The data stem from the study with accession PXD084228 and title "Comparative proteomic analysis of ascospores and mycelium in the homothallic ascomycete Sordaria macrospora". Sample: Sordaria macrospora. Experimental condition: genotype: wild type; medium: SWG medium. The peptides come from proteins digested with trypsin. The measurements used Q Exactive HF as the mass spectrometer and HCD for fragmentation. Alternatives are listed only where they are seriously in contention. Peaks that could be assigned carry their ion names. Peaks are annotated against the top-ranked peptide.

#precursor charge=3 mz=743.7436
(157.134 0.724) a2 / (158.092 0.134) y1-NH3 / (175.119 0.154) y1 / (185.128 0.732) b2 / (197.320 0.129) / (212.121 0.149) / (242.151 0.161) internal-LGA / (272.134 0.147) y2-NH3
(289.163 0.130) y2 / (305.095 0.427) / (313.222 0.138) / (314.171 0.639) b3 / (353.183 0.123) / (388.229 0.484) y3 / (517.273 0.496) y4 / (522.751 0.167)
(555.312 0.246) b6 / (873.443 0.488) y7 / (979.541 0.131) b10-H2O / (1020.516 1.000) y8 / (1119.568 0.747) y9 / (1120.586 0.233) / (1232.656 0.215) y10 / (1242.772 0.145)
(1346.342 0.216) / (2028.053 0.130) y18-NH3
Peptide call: ALELGAVETLIVFENLEVNR - 0.99
Modifications: none; Calculated mass: 2228.2052 Da; Precursor mass error: +1.7 ppm; Explained intensity: 80%; Cleavages seen: 11 of 19; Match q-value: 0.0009; Organism: Sordaria macrospora